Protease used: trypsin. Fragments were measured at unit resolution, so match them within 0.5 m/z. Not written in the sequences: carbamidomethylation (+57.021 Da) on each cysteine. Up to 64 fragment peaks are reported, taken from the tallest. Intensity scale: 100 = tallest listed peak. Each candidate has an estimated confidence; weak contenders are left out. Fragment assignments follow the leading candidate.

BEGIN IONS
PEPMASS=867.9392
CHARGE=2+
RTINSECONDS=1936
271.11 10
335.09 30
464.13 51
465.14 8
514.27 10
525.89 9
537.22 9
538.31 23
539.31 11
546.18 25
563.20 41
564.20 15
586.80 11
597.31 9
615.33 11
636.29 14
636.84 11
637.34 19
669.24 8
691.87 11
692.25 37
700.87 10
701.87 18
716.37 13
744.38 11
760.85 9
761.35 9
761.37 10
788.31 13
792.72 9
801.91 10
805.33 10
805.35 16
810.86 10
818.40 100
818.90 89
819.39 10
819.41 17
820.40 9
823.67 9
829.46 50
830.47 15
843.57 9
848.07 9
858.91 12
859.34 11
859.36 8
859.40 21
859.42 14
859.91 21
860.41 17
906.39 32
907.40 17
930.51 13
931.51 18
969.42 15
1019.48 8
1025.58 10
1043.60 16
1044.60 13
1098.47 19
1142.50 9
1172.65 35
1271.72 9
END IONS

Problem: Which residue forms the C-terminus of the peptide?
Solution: Aspartate, D.

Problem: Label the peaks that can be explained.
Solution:
y3+	335.09
y4+	464.13
y4+ 13C	465.14
y5-NH3+	546.18
y5+	563.20
y5+ 13C	564.20
b5-H2O+	597.31
b5+	615.33
y6+	692.25
b6+	716.37
y13++	760.85
y7-NH3+	788.31
y7+	805.35
b7+	829.46
b7+ 13C	830.47
parent-H2O++	858.91
y8+	906.39
y8+ 13C	907.40
b8+	930.51
y9+	1019.48
b9-H2O+	1025.58
b9+	1043.60
b10+	1172.65
b11+	1271.72

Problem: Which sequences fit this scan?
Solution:
  TLTGK(+114.04)TITLEVESND (99%)